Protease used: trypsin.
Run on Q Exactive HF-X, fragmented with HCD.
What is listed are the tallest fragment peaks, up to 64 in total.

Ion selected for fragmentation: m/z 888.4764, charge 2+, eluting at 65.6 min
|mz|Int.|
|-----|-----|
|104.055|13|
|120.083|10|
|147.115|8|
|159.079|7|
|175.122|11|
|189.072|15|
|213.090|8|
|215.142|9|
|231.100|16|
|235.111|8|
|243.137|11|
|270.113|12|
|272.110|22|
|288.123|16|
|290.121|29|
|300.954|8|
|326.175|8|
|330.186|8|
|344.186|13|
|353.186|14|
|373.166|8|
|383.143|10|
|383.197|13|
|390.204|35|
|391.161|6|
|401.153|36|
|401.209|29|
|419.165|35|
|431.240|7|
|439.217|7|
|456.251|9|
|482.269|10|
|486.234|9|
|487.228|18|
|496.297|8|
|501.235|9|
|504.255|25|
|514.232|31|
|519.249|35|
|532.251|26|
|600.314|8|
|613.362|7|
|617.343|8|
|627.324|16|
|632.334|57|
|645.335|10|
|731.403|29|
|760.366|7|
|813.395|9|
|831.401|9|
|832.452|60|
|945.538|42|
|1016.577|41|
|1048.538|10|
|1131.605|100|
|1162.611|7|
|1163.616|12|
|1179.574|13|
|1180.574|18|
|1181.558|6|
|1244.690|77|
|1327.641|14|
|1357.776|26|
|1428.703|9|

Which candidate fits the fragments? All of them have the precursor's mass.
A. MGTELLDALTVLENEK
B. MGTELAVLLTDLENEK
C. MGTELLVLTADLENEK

Answer: A
Ion matches (b and y): 18 for A, 10 for B and 12 for C.

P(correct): 0.90
Annotated peaks: 147.115 is y1; 390.204 is y3; 519.249 is y4; 632.334 is y5; 731.403 is y6; 832.452 is y7; 945.538 is y8; 1016.577 is y9; 1131.605 is y10; 1244.690 is y11; 1357.776 is y12; 189.072 is b2; 290.121 is b3; 419.165 is b4; 532.251 is b5; 645.335 is b6; 760.366 is b7; 831.401 is b8; 501.235 is y4-H2O; 272.110 is b3-H2O; 401.153 is b4-H2O; 627.324 is b6-H2O; 813.395 is b8-H2O; 504.255 is a5; 617.343 is a6; 159.079 is internal-GT; 213.090 is internal-TE-H2O; 215.142 is internal-LT; 231.100 is internal-TE; 243.137 is internal-EL; 270.113 is internal-GTE-H2O; 288.123 is internal-GTE; 326.175 is internal-TEL-H2O; 344.186 is internal-TEL; 401.209 is internal-GTEL; 456.251 is internal-VLEN; 104.055 is immonium M